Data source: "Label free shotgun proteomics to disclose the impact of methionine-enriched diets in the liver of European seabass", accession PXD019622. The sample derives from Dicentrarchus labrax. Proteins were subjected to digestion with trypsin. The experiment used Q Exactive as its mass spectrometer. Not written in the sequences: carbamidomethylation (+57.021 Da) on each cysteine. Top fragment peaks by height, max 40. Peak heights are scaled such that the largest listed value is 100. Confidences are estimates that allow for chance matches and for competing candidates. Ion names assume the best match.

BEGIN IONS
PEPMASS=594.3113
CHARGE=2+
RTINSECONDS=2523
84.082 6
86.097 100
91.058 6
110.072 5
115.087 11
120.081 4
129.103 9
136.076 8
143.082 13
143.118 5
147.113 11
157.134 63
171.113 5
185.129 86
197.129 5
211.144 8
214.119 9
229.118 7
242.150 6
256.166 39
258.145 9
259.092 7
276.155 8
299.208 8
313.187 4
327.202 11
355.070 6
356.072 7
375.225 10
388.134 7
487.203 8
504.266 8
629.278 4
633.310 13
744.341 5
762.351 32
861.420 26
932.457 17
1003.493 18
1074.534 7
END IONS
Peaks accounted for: 84.082 [immonium K-NH3], 86.097 [immonium L/I], 115.087 [int(AA-CO)], 129.103 [y1-H2O], 143.082 [int(AA)], 143.118 [int(AV-CO)], 147.113 [y1], 157.134 [a2], 171.113 [int(AV)], 185.129 [b2], 214.119 [int(AAA)], 229.118 [int(VE)], 242.150 [int(AAV)], 256.166 [b3], 258.145 [y2-H2O], 259.092 [int(EE)], 276.155 [y2], 299.208 [a4], 313.187 [int(AAAV)], 327.202 [b4], 375.225 [y3], 388.134 [int(EEE)], 487.203 [int(VEEE)], 504.266 [y4], 633.310 [y5], 744.341 [y6-H2O], 762.351 [y6], 861.420 [y7], 932.457 [y8], 1003.493 [y9], 1074.534 [y10]
Suggested sequence: LAAAVEEEVEK
Confidence: very strong, 99%
Next best: none close
Chemical formula: C51H86N12O20 | Calculated monoisotopic mass: 1186.6081 Da | Mass error: -0.1 ppm | Share of listed intensity explained: 91% | Cleavages seen: 10 of 10 | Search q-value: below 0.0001 | Neutral mass: 1186.608 Da | Residues the ladder does not order: none